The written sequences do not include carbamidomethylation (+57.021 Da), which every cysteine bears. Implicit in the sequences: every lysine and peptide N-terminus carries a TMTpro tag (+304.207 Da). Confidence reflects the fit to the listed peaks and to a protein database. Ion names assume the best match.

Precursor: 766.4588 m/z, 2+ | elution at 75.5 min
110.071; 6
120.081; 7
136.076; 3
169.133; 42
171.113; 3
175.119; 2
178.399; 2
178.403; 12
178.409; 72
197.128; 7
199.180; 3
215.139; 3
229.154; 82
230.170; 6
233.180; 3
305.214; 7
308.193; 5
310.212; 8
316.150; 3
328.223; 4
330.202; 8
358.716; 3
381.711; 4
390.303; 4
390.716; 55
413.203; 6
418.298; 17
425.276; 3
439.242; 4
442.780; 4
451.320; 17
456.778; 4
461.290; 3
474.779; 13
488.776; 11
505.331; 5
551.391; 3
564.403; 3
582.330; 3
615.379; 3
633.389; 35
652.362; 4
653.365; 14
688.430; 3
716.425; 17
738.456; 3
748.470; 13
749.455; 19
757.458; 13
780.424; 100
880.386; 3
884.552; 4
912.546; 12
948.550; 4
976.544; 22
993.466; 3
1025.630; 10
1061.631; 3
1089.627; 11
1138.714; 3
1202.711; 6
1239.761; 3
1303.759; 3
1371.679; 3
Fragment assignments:
  229.154 y2 +PL
  330.202 y3 +T
  418.298 b1 +I
  505.331 b2 +S
  633.389 b3 +Q
  780.424 b4 +M(+15.99)
  976.544 b6 +PV
  1089.627 b7 +I
  1202.711 b8 +L
  1303.759 b9 +T
  425.276 y4-H2O
  615.379 b3-H2O
  716.425 b4-CH4SO
  912.546 b6-CH4SO
  1025.630 b7-CH4SO
  1138.714 b8-CH4SO
  1239.761 b9-CH4SO
  390.303 a1
  948.550 a6
  1061.631 a7
  757.458 p-H2O^2
  169.133 int. PV-CO
  197.128 int. PV
  215.139 int. LT
  310.212 int. PVI
  328.223 int. ILT
  305.214 tag ion
Best candidate: ISQM(+15.99)PVILTPL
Probability correct: 99%
Other possibilities: none found
Modified residues: oxidation on M4
Calculated monoisotopic mass: 1530.9016 Da
Precursor error: +0.9 ppm
Bonds covered: 8 of 10
Species: Homo sapiens
Precursor neutral mass: 1530.903 Da
Peptide ends: one end was not made by the enzyme

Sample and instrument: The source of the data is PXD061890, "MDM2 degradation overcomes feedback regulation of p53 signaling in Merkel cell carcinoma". The analysed material came from Homo sapiens. Proteins were subjected to digestion with trypsin. Precursors were fragmented using HCD; instrument: Orbitrap Fusion Lumos.